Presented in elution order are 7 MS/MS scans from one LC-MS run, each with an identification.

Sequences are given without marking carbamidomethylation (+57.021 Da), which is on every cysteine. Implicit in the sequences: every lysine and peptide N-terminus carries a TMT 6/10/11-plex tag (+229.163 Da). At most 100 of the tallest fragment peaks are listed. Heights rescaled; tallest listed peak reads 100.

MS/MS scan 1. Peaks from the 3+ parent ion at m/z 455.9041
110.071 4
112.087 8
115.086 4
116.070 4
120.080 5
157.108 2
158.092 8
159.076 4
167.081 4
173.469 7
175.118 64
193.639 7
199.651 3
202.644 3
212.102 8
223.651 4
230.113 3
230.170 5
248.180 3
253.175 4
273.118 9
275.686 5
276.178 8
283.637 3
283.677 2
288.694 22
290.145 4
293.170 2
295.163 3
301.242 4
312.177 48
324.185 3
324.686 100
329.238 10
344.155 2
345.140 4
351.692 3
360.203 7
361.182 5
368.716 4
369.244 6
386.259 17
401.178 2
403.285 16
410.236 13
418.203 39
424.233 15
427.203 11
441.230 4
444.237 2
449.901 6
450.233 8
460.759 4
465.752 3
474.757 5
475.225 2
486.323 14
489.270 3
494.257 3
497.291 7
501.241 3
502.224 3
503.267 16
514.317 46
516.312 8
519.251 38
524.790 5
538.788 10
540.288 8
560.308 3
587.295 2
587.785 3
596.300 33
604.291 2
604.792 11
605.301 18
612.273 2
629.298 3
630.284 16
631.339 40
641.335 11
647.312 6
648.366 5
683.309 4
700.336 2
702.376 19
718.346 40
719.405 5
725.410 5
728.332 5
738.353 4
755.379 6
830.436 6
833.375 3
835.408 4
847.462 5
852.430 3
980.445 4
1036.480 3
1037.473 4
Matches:
1. RFDAQTGADR (90%)
Annotation: y1 at 175.118 | y2 at 290.145 | y3 at 361.182 | y4 at 418.203 | y5 at 519.251 | y6 at 647.312 | y7 at 718.346 | y8 at 833.375 | y9 at 980.445 | b1²⁺ at 193.639 | b3 at 648.366 | b3²⁺ at 324.686 | b4 at 719.405 | b4²⁺ at 360.203 | b5 at 847.462 | b5²⁺ at 424.233 | b6²⁺ at 474.757 | b7²⁺ at 503.267 | b8²⁺ at 538.788 | b9²⁺ at 596.300 | y1-H2O at 157.108 | y1-NH3 at 158.092 | y2-NH3 at 273.118 | y3-NH3 at 344.155 | y4-NH3 at 401.178 | y5-H2O at 501.241 | y5-NH3 at 502.224 | y6-H2O at 629.298 | y6-NH3 at 630.284 | y7-H2O at 700.336 | b2-NH3 at 516.312 | b3-NH3 at 631.339 | b4-NH3 at 702.376 | b4-NH3²⁺ at 351.692 | b5-NH3 at 830.436 | b6-H2O²⁺ at 465.752 | b9-H2O²⁺ at 587.295 | b9-NH3²⁺ at 587.785 | prec-H2O³⁺ at 449.901 | prec-NH3³⁺ at 450.233 | internal-TG at 159.076 | internal-QT-H2O at 212.102 | internal-QT at 230.113 | internal-TGAD at 345.140 | imm. R-NH3 at 112.087 | imm. F at 120.080 | cleaved tag at 230.170
Apparently also in the isolation window: VGQPNTIDHR/3 at m/z 455.92, with y2 at 312.177 | b2 at 386.259 | y3 at 427.203 | b3 at 514.317 | y4 at 540.288 | y5 at 641.335 | b5 at 725.410 | y6 at 755.379 | y7 at 852.430

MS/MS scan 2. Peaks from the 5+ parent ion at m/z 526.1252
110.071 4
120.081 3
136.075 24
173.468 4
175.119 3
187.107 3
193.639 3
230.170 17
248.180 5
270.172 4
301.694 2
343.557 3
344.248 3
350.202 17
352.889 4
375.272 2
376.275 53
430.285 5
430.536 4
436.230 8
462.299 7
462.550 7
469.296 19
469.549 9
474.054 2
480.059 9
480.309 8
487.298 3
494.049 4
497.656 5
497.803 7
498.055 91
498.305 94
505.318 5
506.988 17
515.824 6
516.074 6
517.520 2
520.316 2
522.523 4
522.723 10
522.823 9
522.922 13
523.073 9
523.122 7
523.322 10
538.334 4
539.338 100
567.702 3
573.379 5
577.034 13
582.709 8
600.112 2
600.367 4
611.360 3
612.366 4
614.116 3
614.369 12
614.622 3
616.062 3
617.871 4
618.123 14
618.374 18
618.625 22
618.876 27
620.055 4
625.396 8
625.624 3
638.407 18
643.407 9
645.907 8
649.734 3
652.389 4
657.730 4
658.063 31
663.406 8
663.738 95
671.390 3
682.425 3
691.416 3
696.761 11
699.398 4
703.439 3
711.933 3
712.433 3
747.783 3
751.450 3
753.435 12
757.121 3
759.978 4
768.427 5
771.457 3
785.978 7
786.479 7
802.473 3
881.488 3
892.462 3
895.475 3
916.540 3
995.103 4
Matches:
1. RPTDKPLRLPLQDVYK (99%)
Annotation: y1 at 376.275 | y2 at 539.338 | y2²⁺ at 270.172 | y3 at 638.407 | y4 at 753.435 | y5 at 881.488 | y11²⁺ at 785.978 | y12³⁺ at 643.407 | y15³⁺ at 747.783 | b1²⁺ at 193.639 | b4 at 699.398 | b4²⁺ at 350.202 | b5³⁺ at 352.889 | b11³⁺ at 582.709 | b12³⁺ at 625.396 | b13²⁺ at 995.103 | b13³⁺ at 663.738 | b14³⁺ at 696.761 | b5-NH3²⁺ at 520.316 | b8-NH3²⁺ at 703.439 | b9-NH3²⁺ at 759.978 | prec-H2O⁵⁺ at 522.523 | prec-NH3⁵⁺ at 522.723 | internal-PTDK at 671.390 | imm. Y at 136.075 | cleaved tag at 230.170 | prec-NH3⁵⁺+i at 522.922 | prec-NH3⁵⁺+2i at 523.122 | prec-NH3⁵⁺+3i at 523.322 | y11²⁺+i at 786.479

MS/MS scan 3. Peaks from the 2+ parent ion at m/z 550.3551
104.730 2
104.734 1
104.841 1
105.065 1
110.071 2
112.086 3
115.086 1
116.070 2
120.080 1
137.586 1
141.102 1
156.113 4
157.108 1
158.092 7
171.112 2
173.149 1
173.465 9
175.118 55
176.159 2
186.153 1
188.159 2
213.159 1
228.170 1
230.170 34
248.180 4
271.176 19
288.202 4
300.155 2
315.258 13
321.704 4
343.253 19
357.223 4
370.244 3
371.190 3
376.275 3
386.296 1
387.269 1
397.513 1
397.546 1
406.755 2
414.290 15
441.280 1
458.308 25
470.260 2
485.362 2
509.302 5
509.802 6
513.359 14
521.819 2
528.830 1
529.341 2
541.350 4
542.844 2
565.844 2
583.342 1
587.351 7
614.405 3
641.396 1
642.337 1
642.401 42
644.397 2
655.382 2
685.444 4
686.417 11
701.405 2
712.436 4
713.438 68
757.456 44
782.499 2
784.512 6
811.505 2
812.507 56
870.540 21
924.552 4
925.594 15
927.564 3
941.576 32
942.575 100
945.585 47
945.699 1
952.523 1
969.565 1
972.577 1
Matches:
1. LAVEAVLR (99%)
Annotation: y1 at 175.118 | y2 at 288.202 | y3 at 387.269 | y4 at 458.308 | y5 at 587.351 | y6 at 686.417 | y7 at 757.456 | b1 at 343.253 | b2 at 414.290 | b3 at 513.359 | b4 at 642.401 | b5 at 713.438 | b6 at 812.507 | b7 at 925.594 | y1-H2O at 157.108 | y1-NH3 at 158.092 | y2-NH3 at 271.176 | y3-NH3 at 370.244 | y4-NH3 at 441.280 | a1 at 315.258 | a2 at 386.296 | a3 at 485.362 | a4 at 614.405 | a5 at 685.444 | a6 at 784.512 | prec-H2O²⁺ at 541.350 | internal-AV at 171.112 | internal-VL at 213.159 | internal-AVE at 300.155 | internal-AVEA at 371.190 | imm. R-NH3 at 112.086 | cleaved tag at 230.170

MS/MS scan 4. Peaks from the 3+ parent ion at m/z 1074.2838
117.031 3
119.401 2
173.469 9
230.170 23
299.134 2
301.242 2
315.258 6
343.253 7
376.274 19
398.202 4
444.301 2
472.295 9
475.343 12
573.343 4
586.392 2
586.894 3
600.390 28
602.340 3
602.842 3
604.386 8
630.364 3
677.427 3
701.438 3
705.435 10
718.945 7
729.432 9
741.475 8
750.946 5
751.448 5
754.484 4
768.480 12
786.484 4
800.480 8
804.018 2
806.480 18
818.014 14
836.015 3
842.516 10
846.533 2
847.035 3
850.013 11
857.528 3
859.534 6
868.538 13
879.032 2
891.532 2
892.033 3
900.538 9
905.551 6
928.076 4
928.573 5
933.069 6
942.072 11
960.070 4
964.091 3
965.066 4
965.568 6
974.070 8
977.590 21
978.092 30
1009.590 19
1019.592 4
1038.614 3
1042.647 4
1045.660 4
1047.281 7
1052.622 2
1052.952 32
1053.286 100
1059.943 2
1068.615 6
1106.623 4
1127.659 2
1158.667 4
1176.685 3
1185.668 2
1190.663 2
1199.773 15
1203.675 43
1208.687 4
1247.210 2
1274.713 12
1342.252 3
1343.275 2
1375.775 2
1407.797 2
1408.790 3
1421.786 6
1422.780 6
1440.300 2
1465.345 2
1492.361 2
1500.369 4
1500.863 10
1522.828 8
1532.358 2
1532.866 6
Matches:
1. IETGVLKPGM[Oxidation]VVTFAPSNVTTEVK (99%)
Annotation: y1 at 376.274 | y2 at 475.343 | y3 at 604.386 | y4 at 705.435 | y5 at 806.480 | y6 at 905.551 | y7 at 1019.592 | y8 at 1106.623 | y9 at 1203.675 | y9²⁺ at 602.340 | y10 at 1274.713 | y11 at 1421.786 | y12 at 1522.828 | b1 at 343.253 | b2 at 472.295 | b3 at 573.343 | b4 at 630.364 | b5 at 729.432 | b6 at 842.516 | b7 at 1199.773 | b7²⁺ at 600.390 | b9²⁺ at 677.427 | b10²⁺ at 750.946 | b11²⁺ at 800.480 | b12²⁺ at 850.013 | b13²⁺ at 900.538 | b14²⁺ at 974.070 | b15²⁺ at 1009.590 | y9-H2O at 1185.668 | b13-H2O²⁺ at 891.532 | b14-H2O²⁺ at 965.066 | a1 at 315.258 | a2 at 444.301 | a5 at 701.438 | prec-CH4SO³⁺ at 1052.952 | prec-NH3³⁺ at 1068.615 | internal-PSN at 299.134 | internal-PSNV at 398.202 | cleaved tag at 230.170 | y9²⁺+i at 602.842 | b10²⁺+i at 751.448 | b13-H2O²⁺+i at 892.033 | b14-H2O²⁺+i at 965.568 | prec-CH4SO³⁺+i at 1053.286 | y11+i at 1422.780

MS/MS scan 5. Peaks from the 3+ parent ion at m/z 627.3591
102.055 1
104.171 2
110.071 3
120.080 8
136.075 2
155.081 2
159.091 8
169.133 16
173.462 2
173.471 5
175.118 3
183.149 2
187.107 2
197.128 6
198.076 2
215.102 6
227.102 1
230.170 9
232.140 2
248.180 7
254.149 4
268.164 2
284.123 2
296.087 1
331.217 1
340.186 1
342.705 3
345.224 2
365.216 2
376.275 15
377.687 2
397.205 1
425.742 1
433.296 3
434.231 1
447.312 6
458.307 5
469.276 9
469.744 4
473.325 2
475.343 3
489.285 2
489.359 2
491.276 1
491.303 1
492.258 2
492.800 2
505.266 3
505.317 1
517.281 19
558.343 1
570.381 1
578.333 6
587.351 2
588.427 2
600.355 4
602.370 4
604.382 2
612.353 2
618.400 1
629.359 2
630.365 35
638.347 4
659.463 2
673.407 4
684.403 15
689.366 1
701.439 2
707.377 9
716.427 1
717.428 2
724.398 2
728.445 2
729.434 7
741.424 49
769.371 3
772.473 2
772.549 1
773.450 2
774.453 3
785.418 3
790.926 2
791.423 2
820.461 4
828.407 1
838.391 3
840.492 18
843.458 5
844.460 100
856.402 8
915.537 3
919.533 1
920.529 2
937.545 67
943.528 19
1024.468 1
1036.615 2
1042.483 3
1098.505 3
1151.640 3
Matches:
1. TGEIVDVPVGPELLGR (99%)
Annotation: y1 at 175.118 | y2 at 232.140 | y3 at 345.224 | y4 at 458.307 | y5 at 587.351 | y6 at 684.403 | y6²⁺ at 342.705 | y7 at 741.424 | y8 at 840.492 | y9 at 937.545 | y9²⁺ at 469.276 | y10 at 1036.615 | y11 at 1151.640 | b1 at 331.217 | b3 at 517.281 | b4 at 630.365 | b5 at 729.434 | b6 at 844.460 | b7 at 943.528 | y7-NH3 at 724.398 | y9-H2O at 919.533 | b4-H2O at 612.353 | a3 at 489.285 | a4 at 602.370 | a5 at 701.439 | a7 at 915.537 | internal-GP at 155.081 | internal-VP-CO at 169.133 | internal-VD-CO at 187.107 | internal-VP at 197.128 | internal-VD at 215.102 | internal-PE at 227.102 | internal-PVG at 254.149 | internal-GPE at 284.123 | internal-PEL at 340.186 | internal-GPEL at 397.205 | imm. E at 102.055 | cleaved tag at 230.170

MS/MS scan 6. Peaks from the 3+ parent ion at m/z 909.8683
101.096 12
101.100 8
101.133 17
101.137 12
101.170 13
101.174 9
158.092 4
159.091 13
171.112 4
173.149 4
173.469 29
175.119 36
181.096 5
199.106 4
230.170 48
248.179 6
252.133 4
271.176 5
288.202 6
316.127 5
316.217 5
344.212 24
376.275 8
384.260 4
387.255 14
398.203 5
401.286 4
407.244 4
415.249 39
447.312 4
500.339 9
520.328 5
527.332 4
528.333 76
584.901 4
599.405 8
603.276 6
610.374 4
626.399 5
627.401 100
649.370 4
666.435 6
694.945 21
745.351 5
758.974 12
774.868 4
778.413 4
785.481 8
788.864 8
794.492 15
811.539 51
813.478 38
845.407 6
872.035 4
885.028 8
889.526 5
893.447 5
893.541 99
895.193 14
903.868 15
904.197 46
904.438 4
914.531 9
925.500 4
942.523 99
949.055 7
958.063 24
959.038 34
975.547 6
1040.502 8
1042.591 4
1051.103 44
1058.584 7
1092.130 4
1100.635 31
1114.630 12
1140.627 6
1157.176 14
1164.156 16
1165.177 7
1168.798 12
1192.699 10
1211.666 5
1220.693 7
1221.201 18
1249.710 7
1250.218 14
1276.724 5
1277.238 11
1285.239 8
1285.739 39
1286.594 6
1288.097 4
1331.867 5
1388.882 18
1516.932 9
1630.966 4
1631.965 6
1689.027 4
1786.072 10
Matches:
1. NALVWEPTAQGYKPTLVLLR (99%)
Annotation: y1 at 175.119 | y2 at 288.202 | y3 at 401.286 | y7 at 811.539 | y8 at 1168.798 | y8²⁺ at 584.901 | y9 at 1331.867 | y9²⁺ at 666.435 | y10 at 1388.882 | y10²⁺ at 694.945 | y11 at 1516.932 | y11²⁺ at 758.974 | y12²⁺ at 794.492 | y13 at 1689.027 | y14 at 1786.072 | y14²⁺ at 893.541 | y15²⁺ at 958.063 | y16²⁺ at 1051.103 | y17²⁺ at 1100.635 | y18²⁺ at 1157.176 | y19²⁺ at 1192.699 | b1 at 344.212 | b2 at 415.249 | b3 at 528.333 | b4 at 627.401 | b5 at 813.478 | b6 at 942.523 | b8 at 1140.627 | b9 at 1211.666 | b13²⁺ at 959.038 | b16²⁺ at 1114.630 | b17²⁺ at 1164.156 | b18²⁺ at 1220.693 | b19²⁺ at 1277.238 | y1-NH3 at 158.092 | y2-NH3 at 271.176 | y3-NH3 at 384.260 | y12-H2O²⁺ at 785.481 | y14-NH3²⁺ at 885.028 | y15-H2O²⁺ at 949.055 | y16-NH3²⁺ at 1042.591 | y17-NH3²⁺ at 1092.130 | b4-NH3 at 610.374 | b6-NH3 at 925.500 | a1 at 316.217 | a2 at 387.255 | a3 at 500.339 | a4 at 599.405 | a6 at 914.531 | prec-H2O³⁺ at 903.868 | prec-NH3³⁺ at 904.197 | internal-PT-CO at 171.112 | internal-PT-H2O at 181.096 | internal-PT at 199.106 | internal-WE at 316.127 | internal-PTAQ at 398.203 | imm. W at 159.091 | cleaved tag at 230.170 | b18²⁺+i at 1221.201

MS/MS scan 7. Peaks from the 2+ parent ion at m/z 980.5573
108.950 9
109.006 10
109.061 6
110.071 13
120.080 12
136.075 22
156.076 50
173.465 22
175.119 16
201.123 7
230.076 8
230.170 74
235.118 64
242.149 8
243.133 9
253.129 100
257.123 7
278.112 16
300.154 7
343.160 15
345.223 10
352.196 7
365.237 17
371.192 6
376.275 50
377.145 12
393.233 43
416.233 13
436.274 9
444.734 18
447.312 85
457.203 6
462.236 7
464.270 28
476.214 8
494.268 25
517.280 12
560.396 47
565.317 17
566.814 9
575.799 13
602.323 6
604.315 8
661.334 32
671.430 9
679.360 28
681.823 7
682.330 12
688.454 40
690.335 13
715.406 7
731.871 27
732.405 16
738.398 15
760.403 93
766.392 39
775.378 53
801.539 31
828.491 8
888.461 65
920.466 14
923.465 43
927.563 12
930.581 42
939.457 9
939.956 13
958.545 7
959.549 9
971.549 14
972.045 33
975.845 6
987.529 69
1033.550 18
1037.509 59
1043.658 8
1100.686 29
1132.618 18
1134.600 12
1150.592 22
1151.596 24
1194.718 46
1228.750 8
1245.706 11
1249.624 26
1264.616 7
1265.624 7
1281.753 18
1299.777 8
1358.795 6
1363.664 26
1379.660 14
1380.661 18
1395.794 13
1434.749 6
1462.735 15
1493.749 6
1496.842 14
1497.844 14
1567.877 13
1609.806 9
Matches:
1. YATNSPGIVLLQEVAR (99%)
Annotation: y1 at 175.119 | y3 at 345.223 | y5 at 602.323 | y6 at 715.406 | y7 at 828.491 | y8 at 927.563 | y11 at 1194.718 | y12 at 1281.753 | y13 at 1395.794 | y14 at 1496.842 | y15 at 1567.877 | b1 at 393.233 | b2 at 464.270 | b3 at 565.317 | b4 at 679.360 | b5 at 766.392 | b7 at 920.466 | b8 at 1033.550 | b9 at 1132.618 | b10 at 1245.706 | b11 at 1358.795 | a1 at 365.237 | a2 at 436.274 | a5 at 738.398 | prec-H2O²⁺ at 971.549 | prec-NH3²⁺ at 972.045 | internal-EVA at 300.154 | internal-LQE at 371.192 | imm. Y at 136.075 | cleaved tag at 230.170 | y14+i at 1497.844

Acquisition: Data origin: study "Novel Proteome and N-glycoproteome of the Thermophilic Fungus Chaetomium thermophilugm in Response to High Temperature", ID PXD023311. The sample was sourced from Thermochaetoides thermophila. Sample conditions: strain: CGMCC 3.17990; material: mycelium; medium: CCM medium; time: 3 days growth; temperature: 30, 50 and 55 °C mixed in one TMT set; fraction: 16. Protease used: trypsin. MS instrument: Q Exactive Plus | fragmentation: HCD.